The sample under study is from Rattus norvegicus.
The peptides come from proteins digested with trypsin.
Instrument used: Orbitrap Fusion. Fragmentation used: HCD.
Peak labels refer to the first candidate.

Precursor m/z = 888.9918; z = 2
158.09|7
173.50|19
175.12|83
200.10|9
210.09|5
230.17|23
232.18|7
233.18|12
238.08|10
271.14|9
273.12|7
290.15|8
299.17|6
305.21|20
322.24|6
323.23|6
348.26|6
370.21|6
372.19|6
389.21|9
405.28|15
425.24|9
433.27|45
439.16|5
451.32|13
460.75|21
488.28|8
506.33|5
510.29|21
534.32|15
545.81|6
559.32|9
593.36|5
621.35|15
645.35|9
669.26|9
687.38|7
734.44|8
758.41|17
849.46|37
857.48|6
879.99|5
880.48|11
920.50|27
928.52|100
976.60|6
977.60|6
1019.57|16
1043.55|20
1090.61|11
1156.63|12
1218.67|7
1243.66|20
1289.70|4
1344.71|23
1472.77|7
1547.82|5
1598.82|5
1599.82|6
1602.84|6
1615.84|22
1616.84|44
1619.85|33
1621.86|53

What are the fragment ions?
928.52: y9; 175.12: y1; 433.27: b1; 849.46: b5; 920.50: b6; 1344.71: y13; 1043.55: y10; 1243.66: y12; 305.21: intact tag; 758.41: y7; 1019.57: b7; 405.28: a1; 621.35: b3; 534.32: b2; 1156.63: y11; 1090.61: b8; 880.48: parent-NH3++; 389.21: y3; 559.32: y5; 271.14: internal-AQA; 200.10: internal-AQ; 734.44: b4; 290.15: y2; 488.28: y4; 687.38: y6; 1218.67: b9; 273.12: y2-NH3; 158.09: y1-NH3; 857.48: y8; 372.19: y3-NH3; 370.21: internal-AVAQ; 299.17: internal-VAQ; 879.99: parent-H2O++; 593.36: a3; 506.33: a2; 1289.70: b10

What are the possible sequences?
  [TMTpro]-QTSLDAVAQAVVDR, confident, 99%

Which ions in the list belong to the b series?
b1, b2, b3, b4, b5, b6, b7, b8, b9 and b10.

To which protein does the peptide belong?
TGF-beta activated kinase 1/MAP3K7 binding protein 1 (Tab1, A0A0U1RRU5), residues 371 to 384.